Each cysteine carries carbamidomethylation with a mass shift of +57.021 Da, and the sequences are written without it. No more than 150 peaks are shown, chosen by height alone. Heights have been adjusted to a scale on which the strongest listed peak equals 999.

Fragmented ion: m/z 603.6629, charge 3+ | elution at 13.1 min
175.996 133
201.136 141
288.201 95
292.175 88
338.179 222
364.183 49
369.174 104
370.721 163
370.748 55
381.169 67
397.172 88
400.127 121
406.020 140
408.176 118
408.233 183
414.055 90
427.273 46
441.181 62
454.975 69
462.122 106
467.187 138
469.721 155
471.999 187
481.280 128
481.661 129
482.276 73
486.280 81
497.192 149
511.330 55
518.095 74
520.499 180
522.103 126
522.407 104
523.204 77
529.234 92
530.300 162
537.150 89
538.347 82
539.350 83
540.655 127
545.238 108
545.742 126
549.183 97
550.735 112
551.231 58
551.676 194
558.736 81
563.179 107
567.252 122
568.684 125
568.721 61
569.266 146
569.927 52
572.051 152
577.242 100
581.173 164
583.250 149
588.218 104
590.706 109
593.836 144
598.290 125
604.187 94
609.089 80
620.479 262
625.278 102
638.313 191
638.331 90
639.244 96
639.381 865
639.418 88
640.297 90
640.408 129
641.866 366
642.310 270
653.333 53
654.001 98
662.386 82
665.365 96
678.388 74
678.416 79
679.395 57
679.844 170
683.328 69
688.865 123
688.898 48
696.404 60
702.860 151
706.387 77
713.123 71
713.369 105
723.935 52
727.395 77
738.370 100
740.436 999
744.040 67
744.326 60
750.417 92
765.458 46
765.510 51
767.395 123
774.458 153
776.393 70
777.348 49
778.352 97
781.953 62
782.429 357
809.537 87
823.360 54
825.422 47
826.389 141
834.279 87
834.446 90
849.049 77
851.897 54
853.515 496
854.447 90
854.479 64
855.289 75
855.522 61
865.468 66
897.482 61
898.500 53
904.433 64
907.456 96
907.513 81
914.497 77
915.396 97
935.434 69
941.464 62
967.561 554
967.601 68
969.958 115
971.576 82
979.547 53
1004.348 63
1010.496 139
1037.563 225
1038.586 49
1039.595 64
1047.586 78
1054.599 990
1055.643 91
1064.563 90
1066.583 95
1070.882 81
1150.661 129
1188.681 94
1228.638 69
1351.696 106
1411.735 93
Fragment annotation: y2 +LR = 288.20, y4 +LH = 538.35, y5 +T = 639.38, y6 +T = 740.44, y6^2 = 370.72, y7 +L = 853.52, y8 +N = 967.56, y9 +S = 1054.60, b6 = 642.31, y3-17 = 408.23, y9-17 = 1037.56, y10-17 = 1150.66, y14-17^2 = 782.43, b6-17 = 625.28, b7-17 = 738.37
Putative IDs:
1. VEGLENLSNLTTLHLR, 0.99
Mods: none; Elemental formula: C78H133N23O26; Mass error: -6.8 ppm; Matched intensity: 30%; Bond coverage: 8 of 15; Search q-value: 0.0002; Protein match: Leucine-rich repeat-containing protein 23 (Lrrc23, O35125); Residues: 212-227; Observed mass: 1807.967 Da; Order not fixed by the main ion series: V1-N6, L13-H14, L15-R16

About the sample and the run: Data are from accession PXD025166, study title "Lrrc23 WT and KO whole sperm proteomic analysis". The biological material was derived from Mus musculus. Sample details: material: sperm; genotype: wild type; extract: urea lysate, trypsin digest. The digest was prepared with trypsin. The data come from timsTOF Pro.